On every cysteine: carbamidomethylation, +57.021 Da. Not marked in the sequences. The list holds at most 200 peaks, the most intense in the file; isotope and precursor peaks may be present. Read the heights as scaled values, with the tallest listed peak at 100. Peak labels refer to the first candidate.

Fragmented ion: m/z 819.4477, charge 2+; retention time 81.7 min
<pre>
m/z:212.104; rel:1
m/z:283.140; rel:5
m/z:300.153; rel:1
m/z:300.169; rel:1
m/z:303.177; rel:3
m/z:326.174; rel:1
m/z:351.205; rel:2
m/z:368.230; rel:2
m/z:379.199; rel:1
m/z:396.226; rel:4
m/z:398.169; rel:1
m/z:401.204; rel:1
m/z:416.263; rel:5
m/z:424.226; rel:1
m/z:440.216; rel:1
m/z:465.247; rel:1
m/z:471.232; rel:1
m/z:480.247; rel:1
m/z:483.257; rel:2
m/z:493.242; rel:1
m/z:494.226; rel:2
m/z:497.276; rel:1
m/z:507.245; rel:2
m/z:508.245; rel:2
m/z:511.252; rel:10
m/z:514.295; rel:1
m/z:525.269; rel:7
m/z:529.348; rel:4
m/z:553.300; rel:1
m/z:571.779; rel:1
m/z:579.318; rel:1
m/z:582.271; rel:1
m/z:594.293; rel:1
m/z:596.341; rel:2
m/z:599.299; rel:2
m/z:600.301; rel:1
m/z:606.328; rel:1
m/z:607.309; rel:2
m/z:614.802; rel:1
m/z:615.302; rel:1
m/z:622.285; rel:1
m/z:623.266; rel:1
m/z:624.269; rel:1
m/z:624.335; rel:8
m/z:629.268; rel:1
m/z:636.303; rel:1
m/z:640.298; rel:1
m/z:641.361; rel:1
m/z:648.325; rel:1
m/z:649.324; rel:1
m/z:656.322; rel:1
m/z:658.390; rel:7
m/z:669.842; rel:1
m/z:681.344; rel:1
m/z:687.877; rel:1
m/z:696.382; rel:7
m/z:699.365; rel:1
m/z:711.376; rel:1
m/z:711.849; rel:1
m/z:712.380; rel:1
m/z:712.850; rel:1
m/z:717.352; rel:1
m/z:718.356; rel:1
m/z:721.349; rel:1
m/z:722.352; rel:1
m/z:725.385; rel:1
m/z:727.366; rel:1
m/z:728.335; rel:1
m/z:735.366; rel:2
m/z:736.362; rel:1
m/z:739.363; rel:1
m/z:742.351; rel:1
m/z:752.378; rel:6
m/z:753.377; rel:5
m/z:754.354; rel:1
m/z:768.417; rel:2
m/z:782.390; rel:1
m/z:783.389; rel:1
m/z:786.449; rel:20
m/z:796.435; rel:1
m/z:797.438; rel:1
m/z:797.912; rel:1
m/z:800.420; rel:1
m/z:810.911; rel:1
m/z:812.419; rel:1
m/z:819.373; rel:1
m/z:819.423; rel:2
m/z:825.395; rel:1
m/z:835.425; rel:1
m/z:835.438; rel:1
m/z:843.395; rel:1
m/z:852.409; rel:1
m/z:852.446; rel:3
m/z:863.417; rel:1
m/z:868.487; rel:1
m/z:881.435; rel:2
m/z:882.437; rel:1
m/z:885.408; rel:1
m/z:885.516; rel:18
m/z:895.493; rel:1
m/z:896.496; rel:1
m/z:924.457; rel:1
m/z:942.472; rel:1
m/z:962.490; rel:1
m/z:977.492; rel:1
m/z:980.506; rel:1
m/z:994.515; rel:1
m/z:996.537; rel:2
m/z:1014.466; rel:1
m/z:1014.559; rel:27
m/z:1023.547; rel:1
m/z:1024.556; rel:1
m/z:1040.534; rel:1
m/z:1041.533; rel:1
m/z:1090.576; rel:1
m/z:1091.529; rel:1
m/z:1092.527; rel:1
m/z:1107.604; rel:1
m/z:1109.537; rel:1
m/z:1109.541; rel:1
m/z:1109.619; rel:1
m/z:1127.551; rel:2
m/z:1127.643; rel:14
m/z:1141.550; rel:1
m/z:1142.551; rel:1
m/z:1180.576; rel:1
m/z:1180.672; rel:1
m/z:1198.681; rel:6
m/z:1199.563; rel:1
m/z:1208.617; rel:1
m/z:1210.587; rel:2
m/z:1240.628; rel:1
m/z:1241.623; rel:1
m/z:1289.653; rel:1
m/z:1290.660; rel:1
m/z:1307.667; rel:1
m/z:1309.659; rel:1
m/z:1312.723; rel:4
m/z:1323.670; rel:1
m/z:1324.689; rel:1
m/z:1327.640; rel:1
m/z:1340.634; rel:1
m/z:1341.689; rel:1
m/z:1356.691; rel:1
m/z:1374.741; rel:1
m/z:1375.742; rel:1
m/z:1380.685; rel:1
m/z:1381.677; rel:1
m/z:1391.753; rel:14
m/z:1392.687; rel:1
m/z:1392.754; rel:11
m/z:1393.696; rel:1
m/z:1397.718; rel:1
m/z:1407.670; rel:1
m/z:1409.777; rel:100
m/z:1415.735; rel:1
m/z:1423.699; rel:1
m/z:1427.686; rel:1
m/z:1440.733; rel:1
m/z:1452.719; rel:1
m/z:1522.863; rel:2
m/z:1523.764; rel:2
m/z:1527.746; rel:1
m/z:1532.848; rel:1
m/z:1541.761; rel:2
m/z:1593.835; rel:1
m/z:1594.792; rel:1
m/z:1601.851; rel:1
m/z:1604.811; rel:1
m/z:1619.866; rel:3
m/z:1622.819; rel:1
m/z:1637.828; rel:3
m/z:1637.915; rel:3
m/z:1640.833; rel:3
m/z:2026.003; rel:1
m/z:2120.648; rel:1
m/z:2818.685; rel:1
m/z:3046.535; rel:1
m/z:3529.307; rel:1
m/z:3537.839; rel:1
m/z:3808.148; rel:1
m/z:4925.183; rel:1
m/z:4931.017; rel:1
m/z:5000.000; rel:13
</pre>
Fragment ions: 303.177 y2, 416.263 y3, 529.348 y4, 658.390 y5, 786.449 y6, 885.516 y7, 1014.559 y8, 1127.643 y9, 1198.681 y10, 1312.723 y11, 1409.777 y12, 1522.863 y13, 326.174 b3, 440.216 b4, 511.252 b5, 624.335 b6, 852.446 b8, 980.506 b9, 1109.541 b10, 641.361 y5-NH3, 868.487 y7-NH3, 1180.672 y10-H2O, 696.382 y12-H2O++, 493.242 b5-H2O, 494.226 b5-NH3, 606.328 b6-H2O, 607.309 b6-NH3, 735.366 b7-H2O, 835.425 b8-NH3, 962.490 b9-H2O, 1091.529 b10-H2O, 483.257 a5, 596.341 a6, 212.104 internal PN, 283.140 internal PNA, 396.226 internal LPNA, 525.269 internal PNALE, 1092.527 b10-H2O iso1
Match: DLPNALEVQELIQR
Confidence: 99%
Close rivals: -
Modifications: none | Elemental formula: C71H120N20O24 | Calculated mass: 1636.8784 Da | Precursor error: +1.5 ppm | Matched intensity: 60% | Observed mass: 1636.881 Da | Residues the ladder does not order: Q13-R14

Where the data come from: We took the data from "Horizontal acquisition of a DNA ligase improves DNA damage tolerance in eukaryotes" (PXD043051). The specimen is from Adineta vaga. The sample: material: whole animal soluble protein extract. The digesting enzyme was trypsin. Mass spectrometer used: timsTOF Pro.